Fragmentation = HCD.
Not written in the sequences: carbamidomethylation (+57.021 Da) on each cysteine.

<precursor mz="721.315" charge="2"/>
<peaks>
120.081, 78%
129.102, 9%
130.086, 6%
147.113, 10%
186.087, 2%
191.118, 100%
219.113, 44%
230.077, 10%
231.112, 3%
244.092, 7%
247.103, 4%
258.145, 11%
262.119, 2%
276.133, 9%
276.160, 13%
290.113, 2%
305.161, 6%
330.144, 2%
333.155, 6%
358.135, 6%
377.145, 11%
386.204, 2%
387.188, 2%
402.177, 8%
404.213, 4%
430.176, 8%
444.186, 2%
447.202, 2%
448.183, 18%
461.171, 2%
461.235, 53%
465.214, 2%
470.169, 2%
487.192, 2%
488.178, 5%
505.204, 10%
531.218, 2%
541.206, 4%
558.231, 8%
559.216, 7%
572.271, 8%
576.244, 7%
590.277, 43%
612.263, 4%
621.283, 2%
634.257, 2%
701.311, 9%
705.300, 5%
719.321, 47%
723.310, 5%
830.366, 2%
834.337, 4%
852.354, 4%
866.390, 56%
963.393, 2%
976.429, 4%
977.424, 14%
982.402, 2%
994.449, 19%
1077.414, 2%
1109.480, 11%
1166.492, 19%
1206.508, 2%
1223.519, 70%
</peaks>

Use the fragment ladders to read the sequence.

The precursor ion (m/z 721.315, charge 2+) has a neutral mass of 1440.615 Da.

Reading the y ions from the C-terminus, with water plus a proton (19.018) as the start:
y1 147.113: +128.095 = K
y3 404.213: +257.100 = maybe A + W, or C(+57.02) + P, or E + Q; order not shown
y4 461.235: +57.022 = G
y5 590.277: +129.042 = E
y6 719.321: +129.044 = E
y7 866.390: +147.069 = F
y8 994.449: +128.059 = Q
y9 1109.480: +115.031 = D
y 1223.519: +114.039 = maybe N, or G + G
Step from the final y ion to the whole peptide (MH+): 218.10 = maybe A + F; order not shown

With a proton (1.007) as the starting point, the b ladder from the N-terminus reads:
b2 219.113: +218.106 = maybe A + F; order not shown
b3 276.133: +57.020 = G
b4 333.155: +57.022 = G
b5 448.183: +115.028 = D
b6 576.244: +128.061 = Q
b7 723.310: +147.066 = F
b8 852.354: +129.044 = E

What the steps support is [218.106]GGDQFEEG[257.100]K; they leave the rest open.

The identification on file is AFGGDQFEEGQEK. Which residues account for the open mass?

AF weighs 218.106, for the gap of 218.106.
QE weighs 257.101, for the gap of 257.100.
Its calculated mass is 1440.616 Da, and the precursor gives 1440.615.

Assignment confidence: 0.99
Fragment assignments:
120.08: immonium F
129.10: y1-H2O
130.09: y1-NH3
147.11: y1
186.09: int. GQ
191.12: a2
219.11: b2
230.08: int. GGD
244.09: int. DQ
258.15: y2-H2O
262.12: int. FGG
276.13: b3
305.16: a4
333.16: b4
358.14: int. GGDQ
377.15: int. FGGD
386.20: y3-H2O
387.19: y3-NH3
404.21: y3
430.18: b5-H2O
448.18: b5
461.24: y4
558.23: b6-H2O
559.22: b6-NH3
572.27: y5-H2O
576.24: b6
590.28: y5
612.26: y11^2
701.31: y6-H2O
705.30: b7-H2O
719.32: y6
723.31: b7
834.34: b8-H2O
852.35: b8
866.39: y7
963.39: b9-H2O
976.43: y8-H2O
977.42: y8-NH3
994.45: y8
1109.48: y9
1223.52: y11